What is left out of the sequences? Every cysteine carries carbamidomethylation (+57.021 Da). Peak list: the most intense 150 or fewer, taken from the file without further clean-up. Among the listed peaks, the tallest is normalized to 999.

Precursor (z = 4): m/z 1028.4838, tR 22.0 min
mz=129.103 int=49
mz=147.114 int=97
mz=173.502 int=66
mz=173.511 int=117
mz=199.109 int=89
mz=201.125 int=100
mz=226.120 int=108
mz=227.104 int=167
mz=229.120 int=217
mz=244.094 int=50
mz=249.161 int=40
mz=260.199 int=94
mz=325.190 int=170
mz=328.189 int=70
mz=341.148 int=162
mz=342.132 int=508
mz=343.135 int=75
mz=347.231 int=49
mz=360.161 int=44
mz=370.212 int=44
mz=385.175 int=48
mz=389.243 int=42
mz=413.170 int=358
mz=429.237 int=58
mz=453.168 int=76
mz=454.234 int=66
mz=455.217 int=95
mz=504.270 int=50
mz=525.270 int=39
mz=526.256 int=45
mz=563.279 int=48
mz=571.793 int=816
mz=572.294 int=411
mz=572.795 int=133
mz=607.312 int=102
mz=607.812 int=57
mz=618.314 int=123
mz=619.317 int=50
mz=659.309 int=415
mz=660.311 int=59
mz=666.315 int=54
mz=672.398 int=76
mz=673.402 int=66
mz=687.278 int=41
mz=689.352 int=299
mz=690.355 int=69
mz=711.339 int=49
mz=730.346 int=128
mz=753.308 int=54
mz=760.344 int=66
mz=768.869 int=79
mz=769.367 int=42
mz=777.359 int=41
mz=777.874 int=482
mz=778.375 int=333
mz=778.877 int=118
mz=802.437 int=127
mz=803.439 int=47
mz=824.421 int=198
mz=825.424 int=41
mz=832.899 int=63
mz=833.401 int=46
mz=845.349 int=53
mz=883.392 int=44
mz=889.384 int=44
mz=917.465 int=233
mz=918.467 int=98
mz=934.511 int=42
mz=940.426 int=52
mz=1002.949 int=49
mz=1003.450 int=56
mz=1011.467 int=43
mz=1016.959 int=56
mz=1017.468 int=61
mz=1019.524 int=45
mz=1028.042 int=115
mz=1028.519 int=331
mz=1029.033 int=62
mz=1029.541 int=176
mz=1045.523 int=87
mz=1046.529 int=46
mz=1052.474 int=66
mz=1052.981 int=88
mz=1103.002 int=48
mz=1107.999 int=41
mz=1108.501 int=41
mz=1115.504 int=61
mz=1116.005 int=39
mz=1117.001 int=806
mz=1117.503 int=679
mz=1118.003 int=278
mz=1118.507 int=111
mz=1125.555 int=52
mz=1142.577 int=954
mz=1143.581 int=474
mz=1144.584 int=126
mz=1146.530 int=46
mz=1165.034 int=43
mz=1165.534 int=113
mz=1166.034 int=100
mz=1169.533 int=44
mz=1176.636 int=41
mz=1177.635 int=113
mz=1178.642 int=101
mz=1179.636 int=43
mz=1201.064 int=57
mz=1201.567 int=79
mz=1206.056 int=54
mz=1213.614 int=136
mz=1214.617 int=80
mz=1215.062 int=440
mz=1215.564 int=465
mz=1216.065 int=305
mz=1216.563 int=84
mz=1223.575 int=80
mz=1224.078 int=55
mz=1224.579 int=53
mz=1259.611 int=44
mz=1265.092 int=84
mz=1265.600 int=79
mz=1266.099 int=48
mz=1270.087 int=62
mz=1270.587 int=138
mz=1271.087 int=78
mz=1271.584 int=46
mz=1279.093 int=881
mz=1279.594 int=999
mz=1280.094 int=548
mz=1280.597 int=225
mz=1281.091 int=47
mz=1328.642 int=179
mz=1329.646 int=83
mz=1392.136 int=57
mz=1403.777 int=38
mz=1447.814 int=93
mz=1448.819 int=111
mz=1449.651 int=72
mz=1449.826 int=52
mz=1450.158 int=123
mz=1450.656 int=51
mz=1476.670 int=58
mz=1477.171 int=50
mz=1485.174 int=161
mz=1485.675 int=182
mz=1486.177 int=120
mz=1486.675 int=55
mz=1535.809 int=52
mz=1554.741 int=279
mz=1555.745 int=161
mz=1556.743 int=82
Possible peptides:
* VEVTSEDEKELESAAYDHAEPVQPEDAPQDIANDELK - 0.99
Molecular formula: C174H268N44O71 | Monoisotopic mass: 4109.8713 Da | Bonds covered: 25 of 36 | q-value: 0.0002 | Organism: Saccharomyces cerevisiae | Neutral mass: 4109.906 Da | Order not shown by the fragments: V1-E2, S5-D7, K9-E10, E12-H18, P24-E25
Interpreted peaks:
147.114,y1
260.199,y2
389.243,y3
504.270,y4
618.314,y5
689.352,y6
802.437,y7
917.465,y8
1045.523,y9
1142.577,y10
571.793,y10²⁺
1213.614,y11
607.312,y11²⁺
1328.642,y12
1554.741,y14
777.874,y14²⁺
229.120,b2
328.189,b3
429.237,b4
760.344,b7
889.384,b8
1146.530,b10
1259.611,b11
1016.959,b18²⁺
1052.474,b19²⁺
1117.001,b20²⁺
1165.534,b21²⁺
777.359,b21³⁺
1215.062,b22²⁺
1279.093,b23²⁺
1392.136,b25²⁺
1449.651,b26²⁺
1485.174,b27²⁺
129.103,y1-H2O
1125.555,y10-NH3
563.279,y10-NH3²⁺
768.869,y14-H2O²⁺
832.899,y15-H2O²⁺
1107.999,b20-H2O²⁺
1206.056,b22-H2O²⁺
1270.087,b23-H2O²⁺
1270.587,b23-NH3²⁺
1476.670,b27-NH3²⁺
201.125,a2
199.109,internal EP-CO
226.120,internal QP
227.104,internal EP
244.094,internal QD
325.190,internal PVQ
341.148,internal PQD
342.132,internal PED
413.170,internal PEDA
454.234,internal EPVQ
525.270,internal PQDIA
666.315,internal PVQPED
343.135,internal PED 13C
572.294,y10²⁺ 13C
572.795,y10²⁺ 13C2
607.812,y11²⁺ 13C
619.317,y5 13C
690.355,y6 13C
769.367,y14-H2O²⁺ 13C
778.375,y14²⁺ 13C
778.877,y14²⁺ 13C2
803.439,y7 13C
833.401,y15-H2O²⁺ 13C
918.467,y8 13C
1017.468,b18²⁺ 13C
1046.529,y9 13C
1052.981,b19²⁺ 13C
1108.501,b20-H2O²⁺ 13C
1117.503,b20²⁺ 13C
1118.003,b20²⁺ 13C2
1118.507,b20²⁺ 13C3
1143.581,y10 13C
1144.584,y10 13C2
1166.034,b21²⁺ 13C
1214.617,y11 13C
1215.564,b22²⁺ 13C
1216.065,b22²⁺ 13C2
1216.563,b22²⁺ 13C3
1271.087,b23-NH3²⁺ 13C
1271.584,b23-NH3²⁺ 13C2
1279.594,b23²⁺ 13C
1280.094,b23²⁺ 13C2
1280.597,b23²⁺ 13C3
1329.646,y12 13C
1450.158,b26²⁺ 13C
1450.656,b26²⁺ 13C2
1477.171,b27-NH3²⁺ 13C
1485.675,b27²⁺ 13C
1486.177,b27²⁺ 13C2
1486.675,b27²⁺ 13C3
1555.745,y14 13C
1556.743,y14 13C2

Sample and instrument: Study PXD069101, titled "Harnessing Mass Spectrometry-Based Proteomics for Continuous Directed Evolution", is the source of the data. Organism of origin: Saccharomyces cerevisiae. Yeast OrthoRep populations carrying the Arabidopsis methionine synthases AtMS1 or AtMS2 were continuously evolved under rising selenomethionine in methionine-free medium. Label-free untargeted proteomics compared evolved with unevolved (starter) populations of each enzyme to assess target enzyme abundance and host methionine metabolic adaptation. Conditions of this sample: method: nano C18 LC, Orbitrap Fusion DDA, label-free. The protease here was trypsin. Peptides were fragmented with HCD.